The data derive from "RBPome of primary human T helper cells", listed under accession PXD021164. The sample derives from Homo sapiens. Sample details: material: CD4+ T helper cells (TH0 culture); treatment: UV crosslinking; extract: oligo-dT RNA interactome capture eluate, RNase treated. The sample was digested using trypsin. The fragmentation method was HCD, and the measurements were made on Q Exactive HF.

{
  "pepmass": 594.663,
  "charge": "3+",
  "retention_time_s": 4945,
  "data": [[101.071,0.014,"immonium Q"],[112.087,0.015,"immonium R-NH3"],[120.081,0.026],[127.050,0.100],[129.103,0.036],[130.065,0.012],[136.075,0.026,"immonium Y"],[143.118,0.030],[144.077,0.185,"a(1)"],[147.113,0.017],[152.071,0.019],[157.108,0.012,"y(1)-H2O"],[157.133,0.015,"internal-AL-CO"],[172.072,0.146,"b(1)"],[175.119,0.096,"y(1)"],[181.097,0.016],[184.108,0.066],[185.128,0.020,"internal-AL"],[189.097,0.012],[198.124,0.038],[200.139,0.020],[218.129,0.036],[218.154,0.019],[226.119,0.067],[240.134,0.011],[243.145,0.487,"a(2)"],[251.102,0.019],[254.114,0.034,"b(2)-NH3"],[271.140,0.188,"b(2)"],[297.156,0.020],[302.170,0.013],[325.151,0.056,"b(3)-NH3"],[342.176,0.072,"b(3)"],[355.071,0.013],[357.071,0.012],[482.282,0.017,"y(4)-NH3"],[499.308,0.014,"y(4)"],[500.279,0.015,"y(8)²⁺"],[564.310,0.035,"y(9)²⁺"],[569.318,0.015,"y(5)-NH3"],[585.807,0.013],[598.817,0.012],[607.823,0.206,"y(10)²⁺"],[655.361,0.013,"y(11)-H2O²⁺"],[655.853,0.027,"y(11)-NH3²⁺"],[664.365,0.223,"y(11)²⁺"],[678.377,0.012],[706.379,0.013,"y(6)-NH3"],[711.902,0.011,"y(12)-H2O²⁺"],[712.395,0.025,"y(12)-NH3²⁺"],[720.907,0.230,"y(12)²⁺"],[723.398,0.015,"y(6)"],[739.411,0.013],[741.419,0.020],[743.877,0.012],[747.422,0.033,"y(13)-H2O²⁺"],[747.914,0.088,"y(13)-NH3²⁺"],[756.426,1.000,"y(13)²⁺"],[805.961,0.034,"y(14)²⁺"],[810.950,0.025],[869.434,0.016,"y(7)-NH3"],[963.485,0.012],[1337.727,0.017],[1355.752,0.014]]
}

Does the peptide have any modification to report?
Yes. Mods: carbamidomethylation on the N-terminus.

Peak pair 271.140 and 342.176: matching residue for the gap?
Peak-to-peak difference 71.036; matches alanine (A), residue mass 71.037.

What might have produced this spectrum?
(cam)-NVALLSQLYHSPARR (good, 85%); else other (speculative, 15%)

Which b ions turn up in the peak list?
b1, b2 and b3.